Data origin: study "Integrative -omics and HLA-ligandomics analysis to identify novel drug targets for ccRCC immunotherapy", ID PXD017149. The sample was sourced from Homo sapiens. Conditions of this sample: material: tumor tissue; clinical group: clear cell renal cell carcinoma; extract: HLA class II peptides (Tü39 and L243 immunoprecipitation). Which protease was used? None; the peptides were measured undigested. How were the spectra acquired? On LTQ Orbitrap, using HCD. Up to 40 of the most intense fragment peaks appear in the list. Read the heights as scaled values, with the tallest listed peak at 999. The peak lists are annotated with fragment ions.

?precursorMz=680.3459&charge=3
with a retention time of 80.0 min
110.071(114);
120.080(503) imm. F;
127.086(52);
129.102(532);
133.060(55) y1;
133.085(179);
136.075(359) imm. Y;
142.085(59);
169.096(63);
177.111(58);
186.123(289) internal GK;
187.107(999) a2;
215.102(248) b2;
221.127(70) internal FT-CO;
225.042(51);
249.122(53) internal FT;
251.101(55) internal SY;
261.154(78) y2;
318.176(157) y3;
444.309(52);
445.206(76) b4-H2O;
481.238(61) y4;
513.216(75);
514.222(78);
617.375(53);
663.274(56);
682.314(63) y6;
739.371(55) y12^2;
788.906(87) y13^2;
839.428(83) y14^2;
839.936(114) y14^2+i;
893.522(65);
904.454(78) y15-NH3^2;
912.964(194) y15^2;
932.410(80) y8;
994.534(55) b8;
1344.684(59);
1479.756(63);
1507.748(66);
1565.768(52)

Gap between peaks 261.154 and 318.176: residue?
Taking the difference yields 57.022, in agreement with glycine (G), residue mass 57.021.

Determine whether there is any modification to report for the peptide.
No, nothing to report.

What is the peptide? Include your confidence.
DVFTVIRYISYNSYGKN, 99%